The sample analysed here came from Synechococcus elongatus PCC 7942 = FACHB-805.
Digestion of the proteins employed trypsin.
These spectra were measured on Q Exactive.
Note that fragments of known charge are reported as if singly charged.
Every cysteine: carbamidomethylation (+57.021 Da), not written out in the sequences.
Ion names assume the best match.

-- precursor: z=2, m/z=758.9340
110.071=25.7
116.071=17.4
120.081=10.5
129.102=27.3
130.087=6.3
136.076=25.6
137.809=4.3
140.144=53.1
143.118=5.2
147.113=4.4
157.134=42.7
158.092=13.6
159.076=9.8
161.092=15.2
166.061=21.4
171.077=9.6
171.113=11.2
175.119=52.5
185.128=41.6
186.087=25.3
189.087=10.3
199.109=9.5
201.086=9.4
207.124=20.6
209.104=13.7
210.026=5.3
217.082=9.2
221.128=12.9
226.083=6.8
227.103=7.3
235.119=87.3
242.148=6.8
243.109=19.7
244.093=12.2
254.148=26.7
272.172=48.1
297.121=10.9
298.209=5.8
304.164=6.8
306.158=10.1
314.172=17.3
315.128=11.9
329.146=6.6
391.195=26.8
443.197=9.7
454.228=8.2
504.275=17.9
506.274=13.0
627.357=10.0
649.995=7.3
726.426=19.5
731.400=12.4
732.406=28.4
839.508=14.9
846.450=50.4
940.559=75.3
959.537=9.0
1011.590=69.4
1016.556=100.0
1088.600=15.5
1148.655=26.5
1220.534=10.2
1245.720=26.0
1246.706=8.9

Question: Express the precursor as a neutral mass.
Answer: (m/z − 1.00728) × 2 = 1515.853 Da.

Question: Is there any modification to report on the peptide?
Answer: Modifications to report: none.

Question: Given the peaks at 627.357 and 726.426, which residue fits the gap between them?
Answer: That is a gap of 99.069, so it matches valine (V) (residue mass 99.068).

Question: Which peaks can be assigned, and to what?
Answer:
110.071 immonium H
158.092 y1-NH3
159.076 b2
175.119 y1
254.148 b3-H2O
272.172 y2
306.158 internal PHA
506.274 b5
627.357 y5
726.426 y6
839.508 y7
940.559 y8
1011.590 y9
1148.655 y10

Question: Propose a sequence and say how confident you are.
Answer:
1) ASLPHATIVLNQPR | 0.99

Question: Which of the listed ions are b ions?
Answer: b2 and b5.